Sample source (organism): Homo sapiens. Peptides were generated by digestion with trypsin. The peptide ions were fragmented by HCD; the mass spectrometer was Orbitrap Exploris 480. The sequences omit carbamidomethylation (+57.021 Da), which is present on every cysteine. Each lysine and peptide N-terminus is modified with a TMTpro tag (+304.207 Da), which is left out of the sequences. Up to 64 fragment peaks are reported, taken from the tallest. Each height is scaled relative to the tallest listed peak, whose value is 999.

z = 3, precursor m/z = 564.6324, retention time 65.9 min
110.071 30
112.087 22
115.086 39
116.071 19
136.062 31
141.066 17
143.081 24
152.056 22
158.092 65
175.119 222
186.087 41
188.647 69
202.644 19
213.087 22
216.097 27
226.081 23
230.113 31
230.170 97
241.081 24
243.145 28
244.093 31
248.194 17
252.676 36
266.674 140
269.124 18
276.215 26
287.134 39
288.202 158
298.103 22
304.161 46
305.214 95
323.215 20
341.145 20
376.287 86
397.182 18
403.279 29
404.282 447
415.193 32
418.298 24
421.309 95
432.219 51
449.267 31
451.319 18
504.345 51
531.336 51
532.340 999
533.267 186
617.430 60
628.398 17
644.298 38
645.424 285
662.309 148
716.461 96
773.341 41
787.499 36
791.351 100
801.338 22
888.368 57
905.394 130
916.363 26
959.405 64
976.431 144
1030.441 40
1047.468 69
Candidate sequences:
1. VQIAANEETQER (99%)
Modifications: only the fixed ones; Error: -3.4 ppm; Explained intensity: 77%; Backbone bonds with an ion: 11 of 11; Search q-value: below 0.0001; Species: Homo sapiens; Observed mass: 1690.875 Da; Order not shown by the fragments: none
Assignments: 112.087 = imm(R-NH3), 115.086 = internal-AA-CO, 143.081 = internal-AA, 158.092 = y1-NH3, 175.119 = y1, 186.087 = internal-AN, 216.097 = internal-NE-CO, 226.081 = internal-NE-H2O, 230.113 = internal-TQ, 244.093 = internal-NE, 287.134 = y2-NH3, 304.161 = y2, 305.214 = cleaved tag, 376.287 = a1, 404.282 = b1, 415.193 = y3-NH3, 432.219 = y3, 504.345 = a2, 532.340 = b2, 533.267 = y4, 617.430 = a3, 628.398 = b3-NH3, 644.298 = y5-H2O, 645.424 = b3, 662.309 = y5, 716.461 = b4, 773.341 = y6-H2O, 787.499 = b5, 791.351 = y6, 888.368 = y7-NH3, 905.394 = y7, 959.405 = y8-NH3, 976.431 = y8, 1030.441 = y9-NH3, 1047.468 = y9